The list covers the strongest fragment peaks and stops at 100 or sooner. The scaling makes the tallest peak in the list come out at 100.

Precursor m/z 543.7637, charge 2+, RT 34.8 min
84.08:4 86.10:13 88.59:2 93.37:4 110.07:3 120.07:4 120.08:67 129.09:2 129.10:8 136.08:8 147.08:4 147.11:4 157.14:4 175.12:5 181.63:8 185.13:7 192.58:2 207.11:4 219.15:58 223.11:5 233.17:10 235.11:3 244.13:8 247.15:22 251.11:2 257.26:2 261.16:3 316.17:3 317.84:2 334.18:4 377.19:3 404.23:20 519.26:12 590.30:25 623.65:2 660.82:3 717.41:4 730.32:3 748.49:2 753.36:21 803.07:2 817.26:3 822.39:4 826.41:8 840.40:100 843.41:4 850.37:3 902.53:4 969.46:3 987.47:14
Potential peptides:
#1 VFSYADTQR (confident, 99%)
PTMs: none
Chemical formula: C48H71N13O16
Monoisotopic mass: 1085.5142 Da
Precursor mass error: -1.2 ppm
Precursor neutral mass: 1085.513 Da
Order taken from the database: T7-Q8
Fragment matches:
m/z 840.40: y(7)
m/z 120.08: imm F
m/z 219.15: a(2)
m/z 590.30: y(5)
m/z 247.15: b(2)
m/z 753.36: y(6)
m/z 404.23: y(3)
m/z 987.47: y(8)
m/z 519.26: y(4)
m/z 136.08: imm Y
m/z 223.11: internal SY-CO
m/z 175.12: y(1)
m/z 822.39: y(7)-H2O
m/z 334.18: b(3)
m/z 207.11: internal FS-CO
m/z 377.19: y(6)++
m/z 235.11: internal FS
m/z 969.46: y(8)-H2O
m/z 316.17: b(3)-H2O
m/z 251.11: internal SY

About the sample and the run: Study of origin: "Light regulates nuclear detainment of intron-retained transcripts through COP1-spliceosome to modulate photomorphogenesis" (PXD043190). Sample: Arabidopsis thaliana. Sample conditions: genotype: DCS3 overexpression (HA tag); treatment: immunoprecipitation bait DCS3 (HA tag). The protein sample was treated with trypsin for digestion. Which instrument and fragmentation? Orbitrap Fusion and HCD.